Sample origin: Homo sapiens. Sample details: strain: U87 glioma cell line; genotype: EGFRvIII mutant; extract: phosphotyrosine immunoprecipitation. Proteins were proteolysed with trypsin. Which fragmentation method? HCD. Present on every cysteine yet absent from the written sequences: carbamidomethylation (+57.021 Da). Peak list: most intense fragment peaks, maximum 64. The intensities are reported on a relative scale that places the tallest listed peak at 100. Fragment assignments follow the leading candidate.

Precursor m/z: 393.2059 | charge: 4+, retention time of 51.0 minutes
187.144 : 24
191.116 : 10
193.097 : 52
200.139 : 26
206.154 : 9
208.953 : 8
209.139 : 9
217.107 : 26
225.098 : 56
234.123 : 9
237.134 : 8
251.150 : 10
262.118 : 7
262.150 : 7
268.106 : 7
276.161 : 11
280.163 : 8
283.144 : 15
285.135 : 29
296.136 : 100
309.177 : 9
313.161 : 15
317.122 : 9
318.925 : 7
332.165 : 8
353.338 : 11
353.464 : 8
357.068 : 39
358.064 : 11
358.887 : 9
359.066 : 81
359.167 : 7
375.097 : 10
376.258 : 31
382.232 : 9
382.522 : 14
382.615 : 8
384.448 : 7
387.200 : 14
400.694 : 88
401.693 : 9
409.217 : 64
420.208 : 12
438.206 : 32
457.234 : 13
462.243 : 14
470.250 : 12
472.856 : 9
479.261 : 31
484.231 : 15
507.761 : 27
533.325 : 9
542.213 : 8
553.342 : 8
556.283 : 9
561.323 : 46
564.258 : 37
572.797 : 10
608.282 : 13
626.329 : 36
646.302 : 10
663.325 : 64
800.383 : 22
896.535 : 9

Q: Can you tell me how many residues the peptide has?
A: Residues: 13.

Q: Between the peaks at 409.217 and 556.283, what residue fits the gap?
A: Difference 147.066, in line with phenylalanine (F) (residue mass 147.068).

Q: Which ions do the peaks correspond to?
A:
  564.258 y4
  663.325 y5
  332.165 y5(2+)
  800.383 y6
  400.694 y6(2+)
  457.234 y7(2+)
  507.761 y8(2+)
  225.098 b2
  296.136 b3
  409.217 b4
  556.283 b5
  387.200 y3-17
  646.302 y5-17

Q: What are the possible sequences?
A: {"SHAIFTIHVCQTR": "secure"}

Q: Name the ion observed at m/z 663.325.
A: The peak at m/z 663.325 comes from y5, that is, the last 5 residues (VCQTR), charge 1+.

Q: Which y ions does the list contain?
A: y4, y5, y6, y7 and y8.

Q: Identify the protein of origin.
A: Kinesin-like protein KIF21A (KIF21A, Q7Z4S6), residues 226 to 238.

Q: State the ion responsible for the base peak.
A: m/z 296.136 is b3: the first 3 residues (SHA), charge 1+.